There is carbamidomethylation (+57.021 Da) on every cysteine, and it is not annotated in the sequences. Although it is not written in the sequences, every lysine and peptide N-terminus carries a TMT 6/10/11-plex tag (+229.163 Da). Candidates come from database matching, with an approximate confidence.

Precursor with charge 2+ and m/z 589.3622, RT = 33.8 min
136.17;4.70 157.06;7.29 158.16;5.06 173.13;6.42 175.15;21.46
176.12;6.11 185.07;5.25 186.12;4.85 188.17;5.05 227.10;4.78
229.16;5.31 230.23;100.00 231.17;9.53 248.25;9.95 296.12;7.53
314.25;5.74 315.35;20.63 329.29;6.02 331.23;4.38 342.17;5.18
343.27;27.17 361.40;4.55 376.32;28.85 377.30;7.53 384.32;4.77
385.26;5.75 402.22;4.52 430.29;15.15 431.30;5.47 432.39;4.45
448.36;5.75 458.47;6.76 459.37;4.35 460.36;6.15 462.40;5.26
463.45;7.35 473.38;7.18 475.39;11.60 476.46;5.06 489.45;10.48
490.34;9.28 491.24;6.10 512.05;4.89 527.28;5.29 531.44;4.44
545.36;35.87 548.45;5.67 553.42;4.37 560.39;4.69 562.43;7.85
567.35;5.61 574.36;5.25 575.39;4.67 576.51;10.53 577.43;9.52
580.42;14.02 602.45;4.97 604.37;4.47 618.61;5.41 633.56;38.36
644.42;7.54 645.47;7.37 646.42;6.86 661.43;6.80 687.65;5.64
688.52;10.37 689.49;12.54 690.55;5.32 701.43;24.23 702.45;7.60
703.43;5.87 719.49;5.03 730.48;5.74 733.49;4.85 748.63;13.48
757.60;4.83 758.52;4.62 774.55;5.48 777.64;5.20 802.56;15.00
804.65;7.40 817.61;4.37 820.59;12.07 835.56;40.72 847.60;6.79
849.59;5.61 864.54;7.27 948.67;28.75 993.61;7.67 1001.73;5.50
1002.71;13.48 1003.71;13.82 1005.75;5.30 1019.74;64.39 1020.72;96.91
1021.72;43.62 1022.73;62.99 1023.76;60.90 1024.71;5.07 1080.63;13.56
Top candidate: LSDGSLK (high)
Modified residues: only the fixed ones; Error: -1.8 ppm; Bond coverage: 6 of 6; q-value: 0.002; Order taken from the database: none
Peak identities: y6 835.56 | y4 633.56 | b3 545.36 | y1 376.32 | b1 343.27 | a1 315.35 | b2 430.29 | b6 802.56 | p-H2O++ 580.42 | y5 748.63 | b5 689.49 | y3 576.51 | y2 489.45 | y1 13C 377.30 | a5 661.43 | y5-H2O 730.48 | a6 774.55 | b2 13C 431.30 | b5 13C 690.55 | b3-H2O 527.28 | b4 602.45 | y6-H2O 817.61

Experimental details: This one is from Homo sapiens. Enzyme: trypsin. The measurements used Orbitrap Fusion as the mass spectrometer and HCD for fragmentation. Fragment masses are of low resolution, good to about 0.5 m/z.